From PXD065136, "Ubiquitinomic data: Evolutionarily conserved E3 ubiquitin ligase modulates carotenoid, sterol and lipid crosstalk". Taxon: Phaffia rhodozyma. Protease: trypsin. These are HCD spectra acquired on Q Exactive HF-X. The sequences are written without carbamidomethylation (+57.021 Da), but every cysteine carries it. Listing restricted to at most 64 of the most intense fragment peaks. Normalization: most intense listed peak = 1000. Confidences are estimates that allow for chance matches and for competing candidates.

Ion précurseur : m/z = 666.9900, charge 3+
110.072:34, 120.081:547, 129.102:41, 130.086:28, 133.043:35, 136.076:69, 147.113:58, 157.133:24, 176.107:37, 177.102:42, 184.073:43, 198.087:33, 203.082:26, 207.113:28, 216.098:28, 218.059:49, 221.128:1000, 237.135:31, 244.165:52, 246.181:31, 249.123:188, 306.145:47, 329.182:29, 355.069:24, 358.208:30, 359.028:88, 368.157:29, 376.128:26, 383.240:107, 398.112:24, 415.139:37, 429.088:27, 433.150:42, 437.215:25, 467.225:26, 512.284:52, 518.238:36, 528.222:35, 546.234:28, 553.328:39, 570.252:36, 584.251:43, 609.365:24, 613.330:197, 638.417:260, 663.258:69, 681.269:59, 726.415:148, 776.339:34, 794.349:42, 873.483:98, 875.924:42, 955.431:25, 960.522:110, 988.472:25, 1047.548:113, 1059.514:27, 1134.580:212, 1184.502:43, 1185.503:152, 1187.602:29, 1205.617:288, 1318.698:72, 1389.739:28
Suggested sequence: TFGCGSAIASSSFITEHVK
Assignment confidence: very high, 99%
Modified residues: only the fixed ones | Molecular formula: C87H135N23O29S | Calculated mass: 1997.9517 Da | Explained intensity: 74% | Protein: Iron-sulfur cluster assembly protein (A0A0F7SRA5) | Protein positions: 98-116 | Observed mass: 1997.948 Da | Order not shown by the fragments: T1-F2, C4-S6
Fragment assignments: 221.128 -> a(2) | 120.081 -> imm. F | 1205.617 -> y(11) | 1134.580 -> y(10) | 613.330 -> y(5) | 249.123 -> b(2) | 726.415 -> y(6) | 1047.548 -> y(9) | 960.522 -> y(8) | 383.240 -> y(3) | 873.483 -> y(7) | 1318.698 -> y(12) | 663.258 -> b(7)-H2O | 681.269 -> b(7) | 147.113 -> y(1) | 512.284 -> y(4) | 218.059 -> internal GC | 306.145 -> b(3) | 794.349 -> b(8) | 875.924 -> y(17)++ | 129.102 -> y(1)-H2O | 133.043 -> imm. C(cam) | 776.339 -> b(8)-H2O | 110.072 -> imm. H | 198.087 -> internal GSA-H2O | 246.181 -> y(2) | 237.135 -> internal HV | 1187.602 -> y(11)-H2O | 329.182 -> internal GSAI | 368.157 -> internal TEH | 1389.739 -> y(13) | 216.098 -> internal GSA | 130.086 -> y(1)-NH3 | 376.128 -> internal CGSA | 467.225 -> internal TEHV